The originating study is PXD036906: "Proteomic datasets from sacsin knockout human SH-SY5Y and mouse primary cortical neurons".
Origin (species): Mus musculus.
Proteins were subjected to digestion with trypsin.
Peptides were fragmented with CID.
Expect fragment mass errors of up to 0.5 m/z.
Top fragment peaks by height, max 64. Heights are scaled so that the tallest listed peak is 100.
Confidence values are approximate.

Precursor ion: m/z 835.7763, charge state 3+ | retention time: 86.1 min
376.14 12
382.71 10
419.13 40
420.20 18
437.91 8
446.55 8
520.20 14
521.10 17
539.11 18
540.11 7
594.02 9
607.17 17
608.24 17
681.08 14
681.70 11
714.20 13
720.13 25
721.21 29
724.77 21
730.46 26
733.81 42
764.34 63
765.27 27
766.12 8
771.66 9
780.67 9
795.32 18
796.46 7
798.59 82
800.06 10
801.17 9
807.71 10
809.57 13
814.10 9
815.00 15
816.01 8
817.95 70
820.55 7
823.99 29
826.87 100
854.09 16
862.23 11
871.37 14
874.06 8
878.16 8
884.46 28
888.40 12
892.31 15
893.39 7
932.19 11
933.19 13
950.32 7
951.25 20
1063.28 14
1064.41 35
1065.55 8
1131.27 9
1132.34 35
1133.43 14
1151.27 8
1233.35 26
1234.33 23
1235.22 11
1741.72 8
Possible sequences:
  [TMT6plex]-IQAQAFSFDQTFQPYQK[TMT6plex] (90%)
Chemical formula: C111[13C]8H175N25[15N]2O32; Monoisotopic mass: 2504.3106 Da; Backbone bonds with an ion: 5 of 16; Protein match: Cilia- and flagella-associated protein 300 (Cfap300, Q8CC70); Location: 43-59; Taxon: Mus musculus; Neutral mass: 2504.307 Da; Stretches of unproven order: I1-F6, S7-T11, P14-Q16
What each peak is:
y1	376.14
y4	764.34
y4^2+	382.71
y5	892.31
y6^2+	520.20
y11^2+	809.57
b6	888.40
b11^2+	733.81
b12^2+	807.71
b13	1741.72
y12-H2O^2+	874.06
b12-H2O^2+	798.59
b13^2+ or b6-NH3	871.37
y4 isotope	765.27
y5 isotope	893.39